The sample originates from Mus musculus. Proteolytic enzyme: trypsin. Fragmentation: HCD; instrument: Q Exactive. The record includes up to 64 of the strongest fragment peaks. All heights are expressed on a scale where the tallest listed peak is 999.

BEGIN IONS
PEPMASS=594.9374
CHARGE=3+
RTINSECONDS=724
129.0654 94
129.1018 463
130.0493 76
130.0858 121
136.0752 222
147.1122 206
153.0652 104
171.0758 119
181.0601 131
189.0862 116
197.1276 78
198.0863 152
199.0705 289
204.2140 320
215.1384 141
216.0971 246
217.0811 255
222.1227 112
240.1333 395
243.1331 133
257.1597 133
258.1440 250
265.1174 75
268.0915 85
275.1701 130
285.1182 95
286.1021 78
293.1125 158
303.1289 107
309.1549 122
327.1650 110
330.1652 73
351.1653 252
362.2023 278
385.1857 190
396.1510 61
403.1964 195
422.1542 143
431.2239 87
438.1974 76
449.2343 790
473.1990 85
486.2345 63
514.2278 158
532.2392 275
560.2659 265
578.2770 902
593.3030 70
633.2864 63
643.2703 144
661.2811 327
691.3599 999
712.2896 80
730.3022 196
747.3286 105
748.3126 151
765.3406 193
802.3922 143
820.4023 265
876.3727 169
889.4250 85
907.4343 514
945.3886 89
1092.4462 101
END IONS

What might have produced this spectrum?
(pyro)-QKYEESQSELESSQK
Reliability: 99%

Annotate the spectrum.
  147.1122 y1 +K
  275.1701 y2 +Q
  362.2023 y3 +S
  449.2343 y4 +S
  578.2770 y5 +E
  691.3599 y6 +L
  820.4023 y7 +E
  907.4343 y8 +S
  240.1333 b2 +(pyro)-QK
  403.1964 b3 +Y
  532.2392 b4 +E
  661.2811 b5 +E
  748.3126 b6 +S
  876.3727 b7 +Q
  1092.4462 b9 +SE
  129.1018 y1-H2O
  130.0858 y1-NH3
  257.1597 y2-H2O
  258.1440 y2-NH3
  431.2239 y4-H2O
  560.2659 y5-H2O
  802.3922 y7-H2O
  889.4250 y8-H2O
  222.1227 b2-H2O
  385.1857 b3-H2O
  514.2278 b4-H2O
  643.2703 b5-H2O
  730.3022 b6-H2O
  945.3886 b8-H2O
  473.1990 b8-H2O²⁺
  633.2864 a5
  189.0862 internal-ES-CO
  198.0863 internal-SQ-H2O
  199.0705 internal-ES-H2O
  215.1384 internal-EL-CO
  216.0971 internal-SQ
  217.0811 internal-ES
  243.1331 internal-EL
  265.1174 internal-YE-CO
  285.1182 internal-SQS-H2O
  293.1125 internal-YE
  303.1289 internal-SQS
  330.1652 internal-SEL
  422.1542 internal-YEE
  136.0752 immonium Y

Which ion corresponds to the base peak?
The peak at m/z 691.3599 belongs to y6, i.e. the last 6 residues (LESSQK), charge 1+.

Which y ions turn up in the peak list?
y1, y2, y3, y4, y5, y6, y7 and y8.

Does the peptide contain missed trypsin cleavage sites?
1, located after K2.